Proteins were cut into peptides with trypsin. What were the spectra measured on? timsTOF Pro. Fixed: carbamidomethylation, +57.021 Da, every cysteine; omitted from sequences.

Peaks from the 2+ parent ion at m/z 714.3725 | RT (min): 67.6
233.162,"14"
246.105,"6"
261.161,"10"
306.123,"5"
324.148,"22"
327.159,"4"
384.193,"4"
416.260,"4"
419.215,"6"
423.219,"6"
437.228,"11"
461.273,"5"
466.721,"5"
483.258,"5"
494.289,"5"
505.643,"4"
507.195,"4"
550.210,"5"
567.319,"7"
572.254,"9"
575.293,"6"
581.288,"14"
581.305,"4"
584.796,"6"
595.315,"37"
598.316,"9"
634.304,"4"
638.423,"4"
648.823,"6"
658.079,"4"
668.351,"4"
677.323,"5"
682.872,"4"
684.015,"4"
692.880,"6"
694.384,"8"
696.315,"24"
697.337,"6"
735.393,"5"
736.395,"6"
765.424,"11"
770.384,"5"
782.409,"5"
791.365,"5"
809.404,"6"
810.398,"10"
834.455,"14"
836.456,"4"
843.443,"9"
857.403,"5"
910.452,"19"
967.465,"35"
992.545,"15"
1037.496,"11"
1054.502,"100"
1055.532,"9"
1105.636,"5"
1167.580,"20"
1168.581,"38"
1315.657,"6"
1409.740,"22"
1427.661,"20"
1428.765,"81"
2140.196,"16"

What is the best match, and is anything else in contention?
1. IFISGTIDTGFEK - very high, 99%

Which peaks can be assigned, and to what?
1054.502 y10 | 967.465 y9 | 696.315 y6 | 1167.580 y11 | 910.452 y8 | 233.162 a2 | 581.288 y5 | 261.161 b2 | 575.293 y11-H2O++ | 809.404 y7 | 648.823 y12-H2O++ | 423.219 y3 | 246.105 internal-SGT | 461.273 b4

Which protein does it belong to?
Hexosyltransferase (LOC116055449, A0A8C9X021, Sander lucioperca), residues 148 to 160.